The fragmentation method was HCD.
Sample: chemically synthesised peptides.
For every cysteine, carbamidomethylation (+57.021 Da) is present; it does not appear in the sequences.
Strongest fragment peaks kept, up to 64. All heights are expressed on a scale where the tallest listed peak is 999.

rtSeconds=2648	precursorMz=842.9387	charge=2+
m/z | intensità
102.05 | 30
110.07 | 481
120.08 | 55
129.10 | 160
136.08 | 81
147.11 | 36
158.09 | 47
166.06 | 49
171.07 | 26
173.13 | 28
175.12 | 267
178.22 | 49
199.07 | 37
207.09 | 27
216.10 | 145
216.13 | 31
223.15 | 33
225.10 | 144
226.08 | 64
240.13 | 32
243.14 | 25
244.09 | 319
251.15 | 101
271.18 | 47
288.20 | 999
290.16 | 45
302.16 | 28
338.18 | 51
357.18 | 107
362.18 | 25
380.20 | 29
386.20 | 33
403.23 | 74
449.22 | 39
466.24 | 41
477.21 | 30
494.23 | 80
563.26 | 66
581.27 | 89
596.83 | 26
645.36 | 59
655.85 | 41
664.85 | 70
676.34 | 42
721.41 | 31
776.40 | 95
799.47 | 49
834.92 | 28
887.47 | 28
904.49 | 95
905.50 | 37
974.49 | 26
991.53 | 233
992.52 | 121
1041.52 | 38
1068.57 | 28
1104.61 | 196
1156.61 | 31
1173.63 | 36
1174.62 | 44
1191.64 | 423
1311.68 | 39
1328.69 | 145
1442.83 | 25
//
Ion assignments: [(102.05, "imm. E"), (110.07, "imm. H"), (158.09, "y1-NH3"), (175.12, "y1"), (207.09, "int. HS-H2O"), (216.10, "a2"), (216.13, "int. SK"), (223.15, "int. LH-CO"), (225.10, "int. HS"), (226.08, "b2-H2O"), (244.09, "b2"), (251.15, "int. LH"), (271.18, "y2-NH3"), (288.20, "y2"), (338.18, "int. LHS"), (357.18, "b3"), (386.20, "y3-NH3"), (403.23, "y3"), (477.21, "b4-NH3"), (494.23, "b4"), (563.26, "b5-H2O"), (581.27, "b5"), (645.36, "y5"), (655.85, "y11-H2O++"), (664.85, "y11++"), (676.34, "b6-H2O"), (776.40, "y6"), (887.47, "y7-NH3"), (904.49, "y7"), (974.49, "y8-NH3"), (991.53, "y8"), (1104.61, "y9"), (1173.63, "y10-H2O"), (1174.62, "y10-NH3"), (1191.64, "y10"), (1311.68, "y11-NH3"), (1328.69, "y11")]
Candidate: NELHSLSKMLEDLR (high, 99%)
Monoisotopic mass: 1683.8614 Da; Precursor error: +0.9 ppm; Explained intensity: 80%; Bonds covered: 11 of 13; Order not shown by the fragments: N1-E2, L10-E11